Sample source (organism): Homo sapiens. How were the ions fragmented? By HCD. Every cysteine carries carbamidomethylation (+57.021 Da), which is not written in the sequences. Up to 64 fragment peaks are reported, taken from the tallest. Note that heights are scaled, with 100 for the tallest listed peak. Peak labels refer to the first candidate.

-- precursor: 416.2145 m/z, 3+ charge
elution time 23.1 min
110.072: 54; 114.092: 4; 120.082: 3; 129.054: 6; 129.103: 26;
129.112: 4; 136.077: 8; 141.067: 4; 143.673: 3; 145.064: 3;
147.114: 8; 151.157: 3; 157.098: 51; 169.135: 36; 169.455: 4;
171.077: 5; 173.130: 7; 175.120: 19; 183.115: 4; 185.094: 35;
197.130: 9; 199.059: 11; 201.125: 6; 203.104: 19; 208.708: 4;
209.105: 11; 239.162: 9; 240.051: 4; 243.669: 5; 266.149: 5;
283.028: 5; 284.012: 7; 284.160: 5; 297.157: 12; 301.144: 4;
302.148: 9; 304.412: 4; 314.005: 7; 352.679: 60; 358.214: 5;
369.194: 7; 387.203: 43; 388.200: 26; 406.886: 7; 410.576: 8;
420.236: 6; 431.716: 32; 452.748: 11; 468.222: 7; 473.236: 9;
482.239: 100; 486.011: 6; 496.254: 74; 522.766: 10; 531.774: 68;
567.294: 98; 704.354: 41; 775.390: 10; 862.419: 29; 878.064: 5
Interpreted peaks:
| m/z | ion |
|---|---|
| 175.120 | y1 |
| 496.254 | y4 |
| 567.294 | y5 |
| 704.354 | y6 |
| 352.679 | y6++ |
| 775.390 | y7 |
| 388.200 | y7++ |
| 862.419 | y8 |
| 431.716 | y8++ |
| 482.239 | y9++ |
| 531.774 | y10++ |
| 387.203 | y11+++ |
| 185.094 | b2 |
| 284.160 | b3 |
| 473.236 | y9-H2O++ |
| 522.766 | y10-H2O++ |
| 266.149 | b3-H2O |
| 157.098 | a2 |
| 169.135 | PV-CO internal |
| 173.130 | VT-CO internal |
| 183.115 | VT-H2O internal |
| 197.130 | PV internal |
| 201.125 | VT internal |
| 209.105 | AH internal |
| 110.072 | immonium H |
| 136.077 | immonium Y |
ID: SPVTSAHAGTYR
Chance of being right: 99%
PTMs: none; Molecular formula: C53H83N17O18; Monoisotopic mass: 1245.6102 Da; Precursor mass error: +9.2 ppm; Intensity explained: 78%; Bond coverage: 9 of 11; Order not shown by the fragments: G9-Y11